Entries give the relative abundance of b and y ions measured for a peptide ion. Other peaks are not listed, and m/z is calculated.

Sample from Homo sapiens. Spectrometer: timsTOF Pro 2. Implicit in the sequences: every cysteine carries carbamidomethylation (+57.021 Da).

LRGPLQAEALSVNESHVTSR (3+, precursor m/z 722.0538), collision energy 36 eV
- 363.199, 21 [y3]
- 424.267, 20 [b4]
- 433.248, 22 [b8 2+]
- 462.267, 57 [y4]
- 537.351, 40 [b5]
- 558.276, 91 [y10 2+]
- 568.825, 100 [b11 2+]
- 599.326, 9 [y5]
- 686.358, 42 [y6]
- 736.446, 63 [b7]
- 865.489, 23 [b8]
- 929.444, 30 [y8]
- 936.526, 9 [b9]
- 1028.512, 21 [y9]
- 1049.610, 40 [b10]
- 1115.544, 58 [y10]
- 1136.642, 21 [b11]
- 1235.711, 9 [b12]

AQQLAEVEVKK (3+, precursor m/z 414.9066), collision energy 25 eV
- 275.208, 37 [y2]
- 328.162, 100 [b3]
- 374.276, 44 [y3]
- 441.246, 40 [b4]
- 458.279, 40 [y8 2+]
- 503.319, 74 [y4]
- 512.283, 56 [b5]
- 602.387, 97 [y5]
- 641.325, 56 [b6]
- 731.430, 15 [y6]
- 802.467, 15 [y7]
- 915.551, 16 [y8]

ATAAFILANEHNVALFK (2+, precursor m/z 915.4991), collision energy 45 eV
- 244.129, 14 [b3]
- 294.181, 48 [y2]
- 315.166, 31 [b4]
- 407.265, 43 [y3]
- 462.235, 100 [b5]
- 478.302, 84 [y4]
- 575.319, 81 [b6]
- 577.371, 44 [y5]
- 688.403, 64 [b7]
- 691.414, 34 [y6]
- 759.440, 20 [b8]
- 828.473, 39 [y7]
- 873.483, 29 [b9]
- 957.515, 6 [y8]
- 1002.525, 46 [b10]
- 1071.558, 50 [y9]
- 1139.584, 6 [b11]
- 1142.595, 83 [y10]
- 1253.627, 30 [b12]
- 1255.679, 51 [y11]
- 1352.696, 6 [b13]
- 1368.763, 12 [y12]
- 1423.733, 6 [b14]
- 1515.832, 7 [y13]
- 1536.817, 14 [b15]

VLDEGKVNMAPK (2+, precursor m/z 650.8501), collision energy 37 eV
- 244.166, 31 [y2]
- 315.203, 57 [y3]
- 328.187, 25 [b3]
- 514.251, 100 [b5]
- 560.286, 37 [y5]
- 659.354, 48 [y6]
- 741.414, 20 [b7]
- 787.449, 51 [y7]
- 844.471, 10 [y8]
- 855.457, 8 [b8]
- 973.514, 31 [y9]
- 1057.535, 9 [b10]
- 1088.541, 37 [y10]
- 1201.625, 21 [y11]

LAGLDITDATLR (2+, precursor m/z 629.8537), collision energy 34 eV
- 242.150, 84 [b3]
- 355.234, 95 [b4]
- 470.261, 69 [b5]
- 575.315, 25 [y5]
- 676.362, 38 [y6]
- 799.420, 82 [b8]
- 904.473, 61 [y8]
- 1017.557, 100 [y9]
- 1074.579, 61 [y10]

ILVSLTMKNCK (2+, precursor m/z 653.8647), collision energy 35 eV
- 227.175, 87 [b2]
- 326.244, 100 [b3]
- 894.454, 79 [y7]
- 981.486, 43 [y8]
- 1080.554, 39 [y9]
- 1193.638, 54 [y10]

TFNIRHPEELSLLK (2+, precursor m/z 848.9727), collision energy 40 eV
- 373.281, 100 [y3]
- 460.313, 79 [y4]
- 831.482, 50 [y7]
- 995.506, 17 [b8]
- 1237.632, 71 [b10]
- 1437.749, 79 [b12]